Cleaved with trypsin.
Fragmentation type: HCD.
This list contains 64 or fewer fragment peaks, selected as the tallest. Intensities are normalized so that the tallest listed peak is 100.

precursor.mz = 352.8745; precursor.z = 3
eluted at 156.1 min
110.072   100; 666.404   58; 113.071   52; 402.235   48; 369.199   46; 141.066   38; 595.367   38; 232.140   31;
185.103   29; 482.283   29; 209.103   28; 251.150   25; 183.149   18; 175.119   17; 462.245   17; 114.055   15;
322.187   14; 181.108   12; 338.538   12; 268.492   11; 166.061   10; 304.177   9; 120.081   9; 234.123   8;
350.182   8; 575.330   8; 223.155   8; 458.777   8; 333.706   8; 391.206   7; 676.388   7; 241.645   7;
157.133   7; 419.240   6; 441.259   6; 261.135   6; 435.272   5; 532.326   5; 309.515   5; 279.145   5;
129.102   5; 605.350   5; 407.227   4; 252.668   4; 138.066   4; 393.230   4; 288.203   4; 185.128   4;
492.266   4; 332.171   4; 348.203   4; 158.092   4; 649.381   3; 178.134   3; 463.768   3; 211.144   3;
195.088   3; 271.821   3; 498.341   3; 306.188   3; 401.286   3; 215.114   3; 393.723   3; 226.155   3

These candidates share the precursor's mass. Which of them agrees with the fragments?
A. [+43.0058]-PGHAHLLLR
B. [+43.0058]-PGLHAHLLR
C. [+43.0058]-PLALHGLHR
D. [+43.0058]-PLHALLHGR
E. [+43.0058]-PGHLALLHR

Choose D, [+43.0058]-PLHALLHGR. How many b and y ions does each candidate match? 5 for A, 5 for B, 7 for C, 15 for D and 3 for E.

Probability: 99%
Interpreted peaks: 110.072 [imm H]; 113.071 [a1]; 141.066 [b1]; 157.133 [internal AL-CO]; 158.092 [y1-NH3]; 175.119 [y1]; 181.108 [internal HA-CO]; 185.103 [y3^2]; 185.128 [internal AL]; 195.088 [internal HG]; 209.103 [internal HA]; 215.114 [y2-NH3]; 223.155 [internal LH-CO]; 226.155 [a2]; 232.140 [y2]; 241.645 [y4^2]; 251.150 [internal LH]; 268.492 [y7^3]; 306.188 [y8^3]; 322.187 [internal LHA]; 333.706 [y6^2]; 369.199 [y3]; 391.206 [b3]; 393.723 [y7-NH3^2]; 402.235 [y7^2]; 435.272 [internal LHAL]; 458.777 [y8^2]; 462.245 [b4]; 482.283 [y4]; 575.330 [b5]; 595.367 [y5]; 649.381 [y6-NH3]; 666.404 [y6]